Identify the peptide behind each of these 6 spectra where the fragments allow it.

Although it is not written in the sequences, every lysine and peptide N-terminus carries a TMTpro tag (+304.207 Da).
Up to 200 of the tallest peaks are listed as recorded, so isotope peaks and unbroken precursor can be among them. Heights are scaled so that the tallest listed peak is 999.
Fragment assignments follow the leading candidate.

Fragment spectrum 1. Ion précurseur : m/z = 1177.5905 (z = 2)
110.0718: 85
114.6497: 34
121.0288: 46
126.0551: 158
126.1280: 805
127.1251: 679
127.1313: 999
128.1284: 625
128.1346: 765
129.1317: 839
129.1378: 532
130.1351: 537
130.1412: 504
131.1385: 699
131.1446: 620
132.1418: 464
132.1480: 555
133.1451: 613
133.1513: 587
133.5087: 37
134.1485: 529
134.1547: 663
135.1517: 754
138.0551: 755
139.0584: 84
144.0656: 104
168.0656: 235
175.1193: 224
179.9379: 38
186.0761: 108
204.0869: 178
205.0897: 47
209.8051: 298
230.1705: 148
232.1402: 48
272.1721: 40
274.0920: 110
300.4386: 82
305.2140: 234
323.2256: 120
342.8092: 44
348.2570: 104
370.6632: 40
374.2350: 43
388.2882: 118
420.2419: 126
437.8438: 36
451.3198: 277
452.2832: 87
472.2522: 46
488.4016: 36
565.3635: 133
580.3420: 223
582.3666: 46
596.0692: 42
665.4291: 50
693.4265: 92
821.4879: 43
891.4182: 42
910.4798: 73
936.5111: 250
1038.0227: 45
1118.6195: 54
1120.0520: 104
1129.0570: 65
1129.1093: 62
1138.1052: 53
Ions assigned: y1 = 451.3198, y2 = 565.3635, y5 = 910.4798, b1 = 452.2832, b2 = 580.3420, b3 = 693.4265, b4 = 821.4879, b5 = 936.5111, b7-H3PO4 = 1118.6195, a3 = 665.4291, intact tag = 305.2140, reporter ion = 126.1280, reporter ion = 127.1251, reporter ion = 127.1313, reporter ion = 128.1284, reporter ion = 128.1346, reporter ion = 129.1317, reporter ion = 129.1378, reporter ion = 130.1351, reporter ion = 130.1412, reporter ion = 131.1385, reporter ion = 131.1446, reporter ion = 132.1418, reporter ion = 132.1480, reporter ion = 133.1451, reporter ion = 133.1513, reporter ion = 134.1485, reporter ion = 134.1547, reporter ion = 135.1517
Peptide candidates: {"FQIQDIS(ph)VETEDNK": "firm"}
Modified residues: phosphorylation on S7
Theoretical neutral mass: 2353.1700 Da
Precursor error: -1.5 ppm
Cleavages seen: 8 of 13
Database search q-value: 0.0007
Neutral mass: 2353.166 Da

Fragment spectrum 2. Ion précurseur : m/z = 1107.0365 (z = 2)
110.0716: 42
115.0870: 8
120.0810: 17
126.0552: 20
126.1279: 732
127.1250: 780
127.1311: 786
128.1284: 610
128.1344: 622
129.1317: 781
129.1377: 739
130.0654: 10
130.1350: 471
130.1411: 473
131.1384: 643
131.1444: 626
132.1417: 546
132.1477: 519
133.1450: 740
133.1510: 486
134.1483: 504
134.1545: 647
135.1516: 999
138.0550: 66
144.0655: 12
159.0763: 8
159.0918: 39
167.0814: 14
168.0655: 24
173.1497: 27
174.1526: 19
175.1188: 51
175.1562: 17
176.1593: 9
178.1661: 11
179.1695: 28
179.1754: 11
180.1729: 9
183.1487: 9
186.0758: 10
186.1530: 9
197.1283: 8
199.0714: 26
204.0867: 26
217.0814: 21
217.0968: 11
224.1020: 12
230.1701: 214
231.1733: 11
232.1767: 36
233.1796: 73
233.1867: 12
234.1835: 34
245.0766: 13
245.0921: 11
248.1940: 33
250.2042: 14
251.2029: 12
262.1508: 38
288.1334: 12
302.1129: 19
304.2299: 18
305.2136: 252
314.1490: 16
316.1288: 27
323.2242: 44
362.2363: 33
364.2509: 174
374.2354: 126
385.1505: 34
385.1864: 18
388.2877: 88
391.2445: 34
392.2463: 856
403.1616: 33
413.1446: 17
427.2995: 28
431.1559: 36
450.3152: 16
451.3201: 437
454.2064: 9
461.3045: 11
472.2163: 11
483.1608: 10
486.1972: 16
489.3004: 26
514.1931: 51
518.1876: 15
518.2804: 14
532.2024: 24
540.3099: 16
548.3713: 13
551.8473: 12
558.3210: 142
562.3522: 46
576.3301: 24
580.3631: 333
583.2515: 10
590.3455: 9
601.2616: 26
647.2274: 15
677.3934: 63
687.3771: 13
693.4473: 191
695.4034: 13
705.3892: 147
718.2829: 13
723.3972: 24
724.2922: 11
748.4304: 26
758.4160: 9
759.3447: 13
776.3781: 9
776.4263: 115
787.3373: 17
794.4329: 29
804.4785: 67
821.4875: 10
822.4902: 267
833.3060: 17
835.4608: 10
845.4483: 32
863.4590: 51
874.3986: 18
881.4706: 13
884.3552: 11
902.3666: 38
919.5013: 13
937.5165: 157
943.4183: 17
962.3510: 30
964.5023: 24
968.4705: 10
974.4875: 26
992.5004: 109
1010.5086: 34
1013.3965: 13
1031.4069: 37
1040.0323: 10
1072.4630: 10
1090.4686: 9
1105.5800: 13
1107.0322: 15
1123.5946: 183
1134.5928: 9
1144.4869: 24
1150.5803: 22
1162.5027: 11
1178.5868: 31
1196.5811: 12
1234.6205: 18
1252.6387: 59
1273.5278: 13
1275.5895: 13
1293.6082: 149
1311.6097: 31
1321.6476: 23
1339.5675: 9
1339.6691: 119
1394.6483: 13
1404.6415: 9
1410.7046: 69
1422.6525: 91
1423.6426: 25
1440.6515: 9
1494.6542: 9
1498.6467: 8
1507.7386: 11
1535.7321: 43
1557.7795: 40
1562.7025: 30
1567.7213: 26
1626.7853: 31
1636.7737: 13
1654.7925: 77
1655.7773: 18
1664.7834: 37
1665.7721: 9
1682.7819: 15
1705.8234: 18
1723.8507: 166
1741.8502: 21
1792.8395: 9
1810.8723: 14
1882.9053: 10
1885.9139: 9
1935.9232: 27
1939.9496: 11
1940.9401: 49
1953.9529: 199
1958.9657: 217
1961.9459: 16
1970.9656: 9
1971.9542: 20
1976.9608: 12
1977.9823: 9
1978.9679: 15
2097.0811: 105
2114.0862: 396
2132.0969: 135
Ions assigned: y1 = 451.3201, y2 = 580.3631, y3 = 693.4473, y4 = 822.4902, y5 = 937.5165, y6 = 1123.5946, y7 = 1252.6387, y8 = 1339.6691, y9 = 1410.7046, y10 = 1557.7795, b1 = 392.2463, b2 = 489.3004, b5 = 874.3986, b7 = 1090.4686, y2-H2O = 562.3522, y4-H2O = 804.4785, y5-H2O = 919.5013, y7-H2O = 1234.6205, y11-H3PO4 = 1626.7853, y12-H3PO4 = 1723.8507, b3-H3PO4 = 558.3210, b4-H3PO4 = 705.3892, b5-H3PO4 = 776.4263, b6-H3PO4 = 863.4590, b6-H2O = 943.4183, b7-H3PO4 = 992.5004, b7-H2O = 1072.4630, b8-H3PO4 = 1178.5868, b9-H3PO4 = 1293.6082, b10-H3PO4 = 1422.6525, b11-H3PO4 = 1535.7321, b12-H3PO4 = 1664.7834, a1 = 364.2509, a2 = 461.3045, precursor²⁺ = 1107.0322, AS internal = 159.0763, SE-H2O internal = 199.0714, SE internal = 217.0814, DE internal = 245.0766, EW-CO internal = 288.1334, WD internal = 302.1129, EW internal = 316.1288, SEW-H2O internal = 385.1505, SEW internal = 403.1616, EWD-H2O internal = 413.1446, EWD internal = 431.1559, PS(ph)FA internal = 483.1608, SEWD internal = 518.1876, imm(F) = 120.0810, imm(W) = 159.0918, intact tag = 305.2136, reporter ion = 126.1279, reporter ion = 127.1250, reporter ion = 127.1311, reporter ion = 128.1284, reporter ion = 128.1344, reporter ion = 129.1317, reporter ion = 129.1377, reporter ion = 130.1350, reporter ion = 130.1411, reporter ion = 131.1384, reporter ion = 131.1444, reporter ion = 132.1417, reporter ion = 132.1477, reporter ion = 133.1450, reporter ion = 133.1510, reporter ion = 134.1483, reporter ion = 134.1545, reporter ion = 135.1516
Peptide candidates: {"SPS(ph)FASEWDEIEK": "firm"}
Modified residues: phosphorylation on S3
Theoretical neutral mass: 2212.0586 Da
Precursor error: -0.1 ppm
Cleavages seen: 12 of 12
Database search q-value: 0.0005
Neutral mass: 2212.058 Da

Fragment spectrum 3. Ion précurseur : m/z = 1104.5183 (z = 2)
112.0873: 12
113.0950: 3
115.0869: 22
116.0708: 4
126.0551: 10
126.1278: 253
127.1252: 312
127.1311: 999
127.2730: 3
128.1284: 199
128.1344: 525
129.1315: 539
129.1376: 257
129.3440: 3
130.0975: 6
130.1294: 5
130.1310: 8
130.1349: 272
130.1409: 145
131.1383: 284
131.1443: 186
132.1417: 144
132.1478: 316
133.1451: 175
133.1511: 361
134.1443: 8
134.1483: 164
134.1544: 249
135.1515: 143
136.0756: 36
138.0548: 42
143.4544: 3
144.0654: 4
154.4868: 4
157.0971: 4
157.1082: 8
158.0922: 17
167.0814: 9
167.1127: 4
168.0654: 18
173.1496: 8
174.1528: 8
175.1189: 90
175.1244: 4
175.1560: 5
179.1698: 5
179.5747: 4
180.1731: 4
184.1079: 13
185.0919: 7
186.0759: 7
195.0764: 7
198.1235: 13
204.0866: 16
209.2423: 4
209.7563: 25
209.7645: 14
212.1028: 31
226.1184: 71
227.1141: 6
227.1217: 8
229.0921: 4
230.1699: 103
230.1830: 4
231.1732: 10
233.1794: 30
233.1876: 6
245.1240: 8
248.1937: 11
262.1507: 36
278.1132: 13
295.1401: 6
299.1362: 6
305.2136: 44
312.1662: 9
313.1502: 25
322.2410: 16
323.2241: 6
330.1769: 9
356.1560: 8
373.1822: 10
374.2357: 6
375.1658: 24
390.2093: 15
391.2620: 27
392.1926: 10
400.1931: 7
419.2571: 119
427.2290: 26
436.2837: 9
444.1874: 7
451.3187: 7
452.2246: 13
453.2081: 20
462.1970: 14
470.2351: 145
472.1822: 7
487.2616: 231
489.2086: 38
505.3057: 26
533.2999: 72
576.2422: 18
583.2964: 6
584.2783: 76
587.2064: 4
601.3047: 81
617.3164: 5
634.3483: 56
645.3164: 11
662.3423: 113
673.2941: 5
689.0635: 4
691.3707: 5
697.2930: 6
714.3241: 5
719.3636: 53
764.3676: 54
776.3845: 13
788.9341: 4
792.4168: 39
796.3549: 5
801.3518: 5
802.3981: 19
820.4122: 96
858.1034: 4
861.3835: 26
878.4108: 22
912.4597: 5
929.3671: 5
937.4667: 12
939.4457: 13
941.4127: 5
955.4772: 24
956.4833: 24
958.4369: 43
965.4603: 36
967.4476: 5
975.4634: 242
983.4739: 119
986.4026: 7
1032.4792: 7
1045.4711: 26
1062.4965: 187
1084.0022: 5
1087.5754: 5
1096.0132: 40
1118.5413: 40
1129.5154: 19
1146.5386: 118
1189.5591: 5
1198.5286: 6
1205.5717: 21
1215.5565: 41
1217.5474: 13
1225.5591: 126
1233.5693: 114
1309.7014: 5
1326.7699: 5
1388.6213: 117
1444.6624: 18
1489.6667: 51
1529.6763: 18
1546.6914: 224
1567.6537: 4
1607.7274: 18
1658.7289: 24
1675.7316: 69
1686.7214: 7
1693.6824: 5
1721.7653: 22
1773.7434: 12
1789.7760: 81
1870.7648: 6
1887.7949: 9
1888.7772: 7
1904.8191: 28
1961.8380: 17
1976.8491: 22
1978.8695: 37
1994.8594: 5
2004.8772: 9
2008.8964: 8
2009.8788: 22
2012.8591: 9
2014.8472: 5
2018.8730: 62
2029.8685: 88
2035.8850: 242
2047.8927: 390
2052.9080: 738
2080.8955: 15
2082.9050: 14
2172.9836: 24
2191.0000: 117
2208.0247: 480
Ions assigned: y1 = 175.1189, y2 = 262.1507, y3 = 390.2093, y4 = 487.2616, y5 = 601.3047, y6 = 764.3676, y7 = 878.4108, y8 = 975.4634, y9 = 1062.4965, y10 = 1225.5591, y11 = 1388.6213, y12 = 1489.6667, y13 = 1546.6914, y14 = 1675.7316, y15 = 1789.7760, b1 = 419.2571, b2 = 533.2999, b3 = 662.3423, b4 = 719.3636, b5 = 820.4122, b6 = 983.4739, b7 = 1146.5386, b8 = 1233.5693, b10 = 1444.6624, b11 = 1607.7274, b12 = 1721.7653, y1-H2O = 157.1082, y1-NH3 = 158.0922, y2-NH3 = 245.1240, y3-NH3 = 373.1822, y4-NH3 = 470.2351, y5-H2O = 583.2964, y5-NH3 = 584.2783, y7-NH3 = 861.3835, y8-NH3 = 958.4369, y9-NH3 = 1045.4711, y13-NH3 = 1529.6763, b3-NH3 = 645.3164, b5-H2O = 802.3981, b6-H2O = 965.4603, b7-NH3 = 1129.5154, b8-H2O = 1215.5565, a1 = 391.2620, a2 = 505.3057, a3 = 634.3483, a4 = 691.3707, a5 = 792.4168, a6 = 955.4772, a7 = 1118.5413, a8 = 1205.5717, precursor-NH3²⁺ = 1096.0132, precursor = 2208.0247, SP-CO internal = 157.0971, SP-H2O internal = 167.0814, PN-CO internal = 184.1079, SP internal = 185.0919, PQ-CO internal = 198.1235, PN internal = 212.1028, PQ internal = 226.1184, NY internal = 278.1132, PQS-H2O internal = 295.1401, SPN internal = 299.1362, PQS internal = 313.1502, PNY internal = 375.1658, YSPN internal = 462.1970, PNYN internal = 489.2086, PNYNPQ internal = 714.3241, imm(R-NH3) = 112.0873, imm(Y) = 136.0756, intact tag = 305.2136, reporter ion = 126.1278, reporter ion = 127.1252, reporter ion = 127.1311, reporter ion = 128.1284, reporter ion = 128.1344, reporter ion = 129.1315, reporter ion = 129.1376, reporter ion = 130.1294, reporter ion = 130.1310, reporter ion = 130.1349, reporter ion = 130.1409, reporter ion = 131.1383, reporter ion = 131.1443, reporter ion = 132.1417, reporter ion = 132.1478, reporter ion = 133.1451, reporter ion = 133.1511, reporter ion = 134.1443, reporter ion = 134.1483, reporter ion = 134.1544, reporter ion = 135.1515, PQ internal iso1 = 227.1217, a6 iso1 = 956.4833
Peptide candidates: {"NNEGTYYSPNYNPQSR": "firm"}
Modified residues: only the fixed ones
Theoretical neutral mass: 2207.0204 Da
Precursor error: +0.7 ppm
Cleavages seen: 15 of 15
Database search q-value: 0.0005
Neutral mass: 2207.022 Da

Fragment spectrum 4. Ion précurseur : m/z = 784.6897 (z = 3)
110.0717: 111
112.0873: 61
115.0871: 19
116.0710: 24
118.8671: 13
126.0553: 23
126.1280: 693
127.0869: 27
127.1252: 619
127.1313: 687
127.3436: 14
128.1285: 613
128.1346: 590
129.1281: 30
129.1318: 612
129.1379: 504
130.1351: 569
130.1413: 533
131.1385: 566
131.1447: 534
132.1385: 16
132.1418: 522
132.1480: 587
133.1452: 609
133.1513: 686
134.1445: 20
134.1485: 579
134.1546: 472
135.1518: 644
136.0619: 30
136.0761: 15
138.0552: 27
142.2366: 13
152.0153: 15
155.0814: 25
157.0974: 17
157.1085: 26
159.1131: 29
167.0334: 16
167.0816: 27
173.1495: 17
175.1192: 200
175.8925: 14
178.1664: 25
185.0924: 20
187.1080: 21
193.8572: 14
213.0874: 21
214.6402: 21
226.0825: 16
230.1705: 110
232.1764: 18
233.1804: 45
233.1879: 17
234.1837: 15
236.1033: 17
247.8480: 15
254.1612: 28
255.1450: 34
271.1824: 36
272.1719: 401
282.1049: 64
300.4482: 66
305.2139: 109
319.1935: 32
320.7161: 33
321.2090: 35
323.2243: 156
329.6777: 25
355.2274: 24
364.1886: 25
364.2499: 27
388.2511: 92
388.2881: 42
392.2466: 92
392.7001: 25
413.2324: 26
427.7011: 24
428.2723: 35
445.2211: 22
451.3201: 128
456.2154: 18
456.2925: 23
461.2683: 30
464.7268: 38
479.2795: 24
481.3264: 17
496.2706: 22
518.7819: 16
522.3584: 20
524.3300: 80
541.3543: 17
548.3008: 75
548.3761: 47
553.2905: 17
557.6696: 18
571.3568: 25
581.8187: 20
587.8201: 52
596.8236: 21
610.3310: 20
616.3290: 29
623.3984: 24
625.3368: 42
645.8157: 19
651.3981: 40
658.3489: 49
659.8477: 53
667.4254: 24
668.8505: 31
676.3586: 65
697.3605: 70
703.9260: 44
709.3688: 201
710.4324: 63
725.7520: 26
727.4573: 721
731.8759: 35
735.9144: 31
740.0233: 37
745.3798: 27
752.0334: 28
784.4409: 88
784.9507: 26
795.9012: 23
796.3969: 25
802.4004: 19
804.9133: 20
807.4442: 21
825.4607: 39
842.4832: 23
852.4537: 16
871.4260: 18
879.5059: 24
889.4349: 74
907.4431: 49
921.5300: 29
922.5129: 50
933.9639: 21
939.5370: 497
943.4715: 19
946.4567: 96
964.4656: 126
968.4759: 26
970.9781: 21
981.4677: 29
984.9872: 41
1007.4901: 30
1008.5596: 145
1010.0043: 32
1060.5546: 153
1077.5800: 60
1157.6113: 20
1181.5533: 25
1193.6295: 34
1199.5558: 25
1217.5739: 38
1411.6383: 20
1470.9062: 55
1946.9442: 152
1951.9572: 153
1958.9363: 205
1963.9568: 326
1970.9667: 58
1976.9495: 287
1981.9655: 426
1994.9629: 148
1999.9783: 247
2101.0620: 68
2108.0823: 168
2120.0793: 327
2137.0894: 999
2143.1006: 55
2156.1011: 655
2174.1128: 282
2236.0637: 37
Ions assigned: y1 = 175.1192, y2 = 272.1719, y3 = 428.2723, y3²⁺ = 214.6402, y4 = 541.3543, y4²⁺ = 271.1824, y5²⁺ = 320.7161, y6 = 727.4573, y7 = 842.4832, y8 = 939.5370, y11²⁺ = 645.8157, b1 = 392.2466, b2 = 479.2795, y1-H2O = 157.1085, y2-H2O = 254.1612, y2-NH3 = 255.1450, y4-NH3 = 524.3300, y5-NH3 = 623.3984, y6-NH3 = 710.4324, y6-H2O²⁺ = 355.2274, y7-NH3 = 825.4607, y7-NH3²⁺ = 413.2324, y8-H2O = 921.5300, y8-NH3 = 922.5129, y9-H3PO4 = 1008.5596, y11-H3PO4²⁺ = 596.8236, y12-H3PO4²⁺ = 625.3368, y13-H3PO4²⁺ = 668.8505, y14-H3PO4²⁺ = 697.3605, y16-H3PO4²⁺ = 804.9133, b2-H2O = 461.2683, b3-H3PO4 = 548.3008, b4-H3PO4 = 676.3586, b7-H3PO4 = 907.4431, b8-H3PO4 = 964.4656, a1 = 364.2499, precursor-H3PO4³⁺ = 752.0334, SVLR internal = 456.2925, imm(R-NH3) = 112.0873, intact tag = 305.2139, reporter ion = 126.1280, reporter ion = 127.1252, reporter ion = 127.1313, reporter ion = 128.1285, reporter ion = 128.1346, reporter ion = 129.1281, reporter ion = 129.1318, reporter ion = 129.1379, reporter ion = 130.1351, reporter ion = 130.1413, reporter ion = 131.1385, reporter ion = 131.1447, reporter ion = 132.1385, reporter ion = 132.1418, reporter ion = 132.1480, reporter ion = 133.1452, reporter ion = 133.1513, reporter ion = 134.1445, reporter ion = 134.1485, reporter ion = 134.1546, reporter ion = 135.1518
Peptide candidates: {"SSS(ph)QSGSGPSS(ph)PDSVLRPR": "good", "SSSQS(ph)GSGPSS(ph)PDSVLRPR": "speculative"}
Modified residues: phosphorylation on S3 and phosphorylation on S11
Theoretical neutral mass: 2351.0480 Da
Precursor error: -0.3 ppm
Cleavages seen: 11 of 18
Neutral mass: 2351.047 Da

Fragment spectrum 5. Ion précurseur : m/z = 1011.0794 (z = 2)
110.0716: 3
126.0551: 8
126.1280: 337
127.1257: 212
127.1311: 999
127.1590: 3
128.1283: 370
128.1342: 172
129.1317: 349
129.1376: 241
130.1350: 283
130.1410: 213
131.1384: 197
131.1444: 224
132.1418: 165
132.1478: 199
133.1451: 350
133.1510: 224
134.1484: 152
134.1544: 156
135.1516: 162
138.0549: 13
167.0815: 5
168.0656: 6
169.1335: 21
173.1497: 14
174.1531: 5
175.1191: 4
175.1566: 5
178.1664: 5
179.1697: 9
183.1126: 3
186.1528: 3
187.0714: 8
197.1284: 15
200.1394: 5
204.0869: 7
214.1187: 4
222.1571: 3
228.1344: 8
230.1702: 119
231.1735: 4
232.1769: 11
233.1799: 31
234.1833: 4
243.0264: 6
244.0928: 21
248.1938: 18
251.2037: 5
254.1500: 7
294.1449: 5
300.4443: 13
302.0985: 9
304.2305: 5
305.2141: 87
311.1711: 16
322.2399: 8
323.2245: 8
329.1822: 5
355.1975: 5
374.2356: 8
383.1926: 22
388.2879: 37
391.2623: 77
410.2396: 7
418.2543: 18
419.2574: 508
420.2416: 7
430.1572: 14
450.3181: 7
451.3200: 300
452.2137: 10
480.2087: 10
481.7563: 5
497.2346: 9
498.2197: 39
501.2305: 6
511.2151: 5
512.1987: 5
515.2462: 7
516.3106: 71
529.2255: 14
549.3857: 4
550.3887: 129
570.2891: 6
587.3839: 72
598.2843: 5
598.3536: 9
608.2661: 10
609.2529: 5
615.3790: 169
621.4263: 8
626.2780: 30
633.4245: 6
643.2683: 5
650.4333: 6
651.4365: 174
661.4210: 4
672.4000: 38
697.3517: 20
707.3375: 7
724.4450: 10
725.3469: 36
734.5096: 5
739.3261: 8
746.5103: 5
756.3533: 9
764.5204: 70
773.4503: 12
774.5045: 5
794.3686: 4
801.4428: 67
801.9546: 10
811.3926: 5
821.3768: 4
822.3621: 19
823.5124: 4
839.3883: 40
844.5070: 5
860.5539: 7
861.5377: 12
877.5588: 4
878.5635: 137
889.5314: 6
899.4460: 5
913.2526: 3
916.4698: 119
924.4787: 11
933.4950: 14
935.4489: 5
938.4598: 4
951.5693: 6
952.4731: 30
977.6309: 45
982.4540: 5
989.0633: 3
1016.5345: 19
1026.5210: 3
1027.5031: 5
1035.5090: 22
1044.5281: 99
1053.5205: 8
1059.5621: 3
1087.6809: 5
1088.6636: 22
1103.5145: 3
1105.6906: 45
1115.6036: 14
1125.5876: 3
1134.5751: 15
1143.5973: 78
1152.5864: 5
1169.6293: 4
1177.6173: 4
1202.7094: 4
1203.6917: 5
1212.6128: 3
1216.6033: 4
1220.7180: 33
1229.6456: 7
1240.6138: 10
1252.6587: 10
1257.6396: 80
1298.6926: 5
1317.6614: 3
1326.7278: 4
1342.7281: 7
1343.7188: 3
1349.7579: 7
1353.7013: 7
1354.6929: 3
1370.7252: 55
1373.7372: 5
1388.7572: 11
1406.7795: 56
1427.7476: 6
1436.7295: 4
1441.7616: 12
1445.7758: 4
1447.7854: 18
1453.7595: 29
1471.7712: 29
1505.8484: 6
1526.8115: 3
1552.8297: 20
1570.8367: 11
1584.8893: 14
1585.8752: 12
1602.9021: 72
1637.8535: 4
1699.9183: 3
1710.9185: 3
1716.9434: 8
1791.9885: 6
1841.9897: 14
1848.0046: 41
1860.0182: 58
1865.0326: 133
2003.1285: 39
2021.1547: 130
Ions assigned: y1 = 451.3200, y2 = 550.3887, y3 = 651.4365, y4 = 764.5204, y5 = 878.5635, y6 = 977.6309, y7 = 1105.6906, y8 = 1220.7180, y9 = 1349.7579, y10 = 1406.7795, y11 = 1505.8484, y12 = 1602.9021, y12²⁺ = 801.9546, b1 = 419.2574, b2 = 516.3106, b3 = 615.3790, b4 = 672.4000, b5 = 801.4428, b6 = 916.4698, b7 = 1044.5281, b8 = 1143.5973, b9 = 1257.6396, b10 = 1370.7252, b11 = 1471.7712, b12 = 1570.8367, y3-H2O = 633.4245, y4-H2O = 746.5103, y5-H2O = 860.5539, y5-NH3 = 861.5377, y7-H2O = 1087.6809, y7-NH3 = 1088.6636, y8-H2O = 1202.7094, y8-NH3 = 1203.6917, y12-H2O = 1584.8893, b3-NH3 = 598.3536, b6-NH3 = 899.4460, b7-H2O = 1026.5210, b7-NH3 = 1027.5031, b8-H2O = 1125.5876, b9-NH3 = 1240.6138, b10-NH3 = 1353.7013, b11-H2O = 1453.7595, b12-H2O = 1552.8297, a1 = 391.2623, a3 = 587.3839, a5 = 773.4503, a7 = 1016.5345, a8 = 1115.6036, a9 = 1229.6456, a10 = 1342.7281, precursor = 2021.1547, PV-CO internal = 169.1335, GE internal = 187.0714, PV internal = 197.1284, QV-CO internal = 200.1394, VN internal = 214.1187, QV internal = 228.1344, DQ internal = 244.0928, PVG internal = 254.1500, GED internal = 302.0985, NLT-H2O internal = 311.1711, NLT internal = 329.1822, PVGE internal = 383.1926, GEDQ internal = 430.1572, PVGED internal = 498.2197, PVGEDQ internal = 626.2780, intact tag = 305.2141, reporter ion = 126.1280, reporter ion = 127.1257, reporter ion = 127.1311, reporter ion = 128.1283, reporter ion = 128.1342, reporter ion = 129.1317, reporter ion = 129.1376, reporter ion = 130.1350, reporter ion = 130.1410, reporter ion = 131.1384, reporter ion = 131.1444, reporter ion = 132.1418, reporter ion = 132.1478, reporter ion = 133.1451, reporter ion = 133.1510, reporter ion = 134.1484, reporter ion = 134.1544, reporter ion = 135.1516, b10-NH3 iso1 = 1354.6929
Peptide candidates: {"NPVGEDQVNLTVK": "firm"}
Modified residues: only the fixed ones
Theoretical neutral mass: 2020.1450 Da
Precursor error: -0.4 ppm
Cleavages seen: 12 of 12
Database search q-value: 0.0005
Neutral mass: 2020.144 Da

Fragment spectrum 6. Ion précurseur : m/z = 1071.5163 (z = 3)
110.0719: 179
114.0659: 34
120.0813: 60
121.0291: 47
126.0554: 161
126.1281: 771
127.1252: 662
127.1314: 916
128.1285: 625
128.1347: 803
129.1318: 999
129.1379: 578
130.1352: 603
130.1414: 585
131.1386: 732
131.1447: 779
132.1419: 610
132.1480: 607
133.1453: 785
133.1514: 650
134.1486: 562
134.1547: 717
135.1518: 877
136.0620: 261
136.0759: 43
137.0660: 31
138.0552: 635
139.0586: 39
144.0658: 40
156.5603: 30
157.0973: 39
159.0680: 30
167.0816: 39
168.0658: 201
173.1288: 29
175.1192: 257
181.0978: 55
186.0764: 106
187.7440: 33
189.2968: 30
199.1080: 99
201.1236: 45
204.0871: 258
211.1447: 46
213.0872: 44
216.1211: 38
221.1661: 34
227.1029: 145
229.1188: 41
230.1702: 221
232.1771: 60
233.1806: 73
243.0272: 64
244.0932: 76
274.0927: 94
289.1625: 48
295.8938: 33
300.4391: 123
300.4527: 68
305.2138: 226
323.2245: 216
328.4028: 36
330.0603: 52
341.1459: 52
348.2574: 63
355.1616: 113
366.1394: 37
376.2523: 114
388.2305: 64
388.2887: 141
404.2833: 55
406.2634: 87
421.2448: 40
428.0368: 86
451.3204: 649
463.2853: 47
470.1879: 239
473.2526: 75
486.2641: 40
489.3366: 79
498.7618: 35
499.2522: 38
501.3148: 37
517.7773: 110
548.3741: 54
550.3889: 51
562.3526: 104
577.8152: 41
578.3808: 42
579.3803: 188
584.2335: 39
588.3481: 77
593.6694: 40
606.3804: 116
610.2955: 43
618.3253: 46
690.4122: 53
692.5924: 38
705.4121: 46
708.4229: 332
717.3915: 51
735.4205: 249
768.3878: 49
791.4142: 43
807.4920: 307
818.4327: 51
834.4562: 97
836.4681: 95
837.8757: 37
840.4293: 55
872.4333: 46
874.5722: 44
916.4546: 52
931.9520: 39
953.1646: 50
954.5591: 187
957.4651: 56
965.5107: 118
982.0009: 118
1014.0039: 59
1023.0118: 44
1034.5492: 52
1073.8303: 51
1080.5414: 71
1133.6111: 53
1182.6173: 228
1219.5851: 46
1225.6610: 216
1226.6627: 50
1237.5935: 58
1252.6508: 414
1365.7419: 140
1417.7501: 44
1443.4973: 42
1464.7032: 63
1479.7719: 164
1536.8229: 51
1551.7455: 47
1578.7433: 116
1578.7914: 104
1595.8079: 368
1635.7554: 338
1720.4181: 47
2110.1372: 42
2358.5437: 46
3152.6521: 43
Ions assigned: y1 = 451.3204, y2 = 579.3803, y3 = 708.4229, y4 = 807.4920, y5 = 954.5591, y10 = 1536.8229, b1 = 406.2634, b3 = 606.3804, b4 = 735.4205, b5 = 836.4681, b6 = 965.5107, b7 = 1080.5414, y2-NH3 = 562.3526, y3-H2O = 690.4122, b11-H3PO4 = 1464.7032, b12-H3PO4 = 1578.7433, a3 = 578.3808, ENP internal = 341.1459, PEQ internal = 355.1616, ENPE internal = 470.1879, imm(F) = 120.0813, intact tag = 305.2138, reporter ion = 126.1281, reporter ion = 127.1252, reporter ion = 127.1314, reporter ion = 128.1285, reporter ion = 128.1347, reporter ion = 129.1318, reporter ion = 129.1379, reporter ion = 130.1352, reporter ion = 130.1414, reporter ion = 131.1386, reporter ion = 131.1447, reporter ion = 132.1419, reporter ion = 132.1480, reporter ion = 133.1453, reporter ion = 133.1514, reporter ion = 134.1486, reporter ion = 134.1547, reporter ion = 135.1518
Peptide candidates: {"TTVETEDS(ph)SVENPEQDLFVEQK": "fair", "TTVETEDSS(ph)VENPEQDLFVEQK": "speculative"}
Neutral mass: 3211.527 Da

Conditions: The analysed material came from Homo sapiens. The study looks for molecular signatures of myocardial recovery after left ventricular assist device (LVAD) support in heart failure. Paired pre- and post-LVAD left ventricular samples from responders and non-responders, plus non-failing control hearts, were profiled by TMTpro quantitative proteomics and phosphoproteomics. SP3 digestion with Lys-C/trypsin, serial TiO2 then Fe-NTA phosphopeptide enrichment, TMTpro labelling, high-pH reversed-phase fractionation into 12 fractions, nanoLC C18 on Q Exactive HF-X, MS2 by HCD. Proteins were cut into peptides with trypsin. The instrument was Q Exactive HF-X. These are deconvoluted peaks, so an ion of higher charge, the precursor included, can appear at its 1+ m/z.